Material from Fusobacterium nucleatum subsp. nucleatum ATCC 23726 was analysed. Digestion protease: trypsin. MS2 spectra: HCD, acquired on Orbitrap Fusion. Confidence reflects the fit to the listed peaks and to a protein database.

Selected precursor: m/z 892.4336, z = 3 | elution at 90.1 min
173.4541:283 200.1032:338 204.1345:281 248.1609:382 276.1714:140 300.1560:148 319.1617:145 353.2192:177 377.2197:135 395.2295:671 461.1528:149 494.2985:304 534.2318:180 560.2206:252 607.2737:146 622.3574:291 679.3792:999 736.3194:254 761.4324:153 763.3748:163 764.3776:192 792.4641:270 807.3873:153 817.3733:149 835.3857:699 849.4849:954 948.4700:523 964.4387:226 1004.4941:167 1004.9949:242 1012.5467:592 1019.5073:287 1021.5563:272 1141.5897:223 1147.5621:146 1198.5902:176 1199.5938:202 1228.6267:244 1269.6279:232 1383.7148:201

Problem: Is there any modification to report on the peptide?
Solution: No.

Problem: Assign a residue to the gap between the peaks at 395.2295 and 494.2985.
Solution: The peaks are 99.0690 apart, matching valine (V) with residue mass 99.0684.

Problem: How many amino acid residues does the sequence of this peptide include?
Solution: 25 residues in total.

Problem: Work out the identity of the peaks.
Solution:
mz,ion
248.1609,y2+ +TK
395.2295,y3+ +F
494.2985,y4+ +V
622.3574,y6+ +GA
679.3792,y7+ +G
792.4641,y8+ +L
849.4849,y9+ +G
1012.5467,y10+ +Y
1141.5897,y11+ +E
1228.6267,y12+ +S
276.1714,b2+ +FK
377.2197,b3+ +T
607.2737,b5+ +DD
736.3194,b6+ +E
835.3857,b7+ +V
948.4700,b8+ +I
1019.5073,b9+ +A
1147.5621,b10+ +Q
817.3733,b7-H2O+
807.3873,a7+
200.1032,internal AQ
461.1528,internal TDDE

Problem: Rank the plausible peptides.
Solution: FKTDDEVIAQANDSEYGLGGAVFTK [0.99]

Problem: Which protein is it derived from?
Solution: Aldehyde dehydrogenase (NAD) family protein (aldA, D5RD92), residues 398 to 422.

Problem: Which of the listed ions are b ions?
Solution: b2, b3, b5, b6, b7, b8, b9 and b10.

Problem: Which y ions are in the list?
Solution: y2, y3, y4, y6, y7, y8, y9, y10, y11 and y12.